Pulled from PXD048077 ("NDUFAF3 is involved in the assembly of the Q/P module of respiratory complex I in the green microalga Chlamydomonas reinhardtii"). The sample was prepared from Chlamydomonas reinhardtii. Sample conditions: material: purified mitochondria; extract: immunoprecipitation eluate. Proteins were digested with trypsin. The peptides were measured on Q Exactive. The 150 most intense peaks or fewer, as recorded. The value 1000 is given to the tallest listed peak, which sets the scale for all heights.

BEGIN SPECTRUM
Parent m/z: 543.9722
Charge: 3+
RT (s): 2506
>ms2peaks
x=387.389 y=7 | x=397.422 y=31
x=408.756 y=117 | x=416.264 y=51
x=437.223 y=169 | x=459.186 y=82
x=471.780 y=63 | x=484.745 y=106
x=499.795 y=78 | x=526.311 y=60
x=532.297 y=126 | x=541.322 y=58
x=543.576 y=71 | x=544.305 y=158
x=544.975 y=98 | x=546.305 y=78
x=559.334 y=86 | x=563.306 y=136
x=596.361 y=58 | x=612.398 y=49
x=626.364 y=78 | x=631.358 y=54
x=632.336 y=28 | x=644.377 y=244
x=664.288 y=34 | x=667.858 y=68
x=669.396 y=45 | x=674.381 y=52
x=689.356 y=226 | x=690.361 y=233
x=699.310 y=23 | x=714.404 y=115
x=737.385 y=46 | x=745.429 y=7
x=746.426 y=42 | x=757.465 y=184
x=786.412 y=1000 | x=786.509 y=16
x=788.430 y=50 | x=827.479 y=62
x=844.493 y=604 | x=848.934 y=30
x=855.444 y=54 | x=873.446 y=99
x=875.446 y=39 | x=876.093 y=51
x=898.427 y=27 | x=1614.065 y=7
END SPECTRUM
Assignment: AKVPFTISPGSEQIR
Confidence: 90%
Modified residues: none | Monoisotopic mass: 1628.8886 Da | Error: +3.8 ppm | Explained intensity: 56% | Cleavages seen: 6 of 14 | Protein: Aconitate hydratase, mitochondrial (CHLRE_01g042750v5, A0A2K3E7I5) | Location: 451-465 | Order not shown by the fragments: A1-T6, S11-E12, Q13-R15
Fragment annotation: 416.264 = y3; 437.223 = y8^2; 499.795 = b10^2; 526.311 = b5-NH3; 626.364 = b6-H2O; 632.336 = y5; 644.377 = b6; 689.356 = y6; 757.465 = b7; 786.412 = y7; 827.479 = b8-NH3; 844.493 = b8; 855.444 = y8-H2O; 873.446 = y8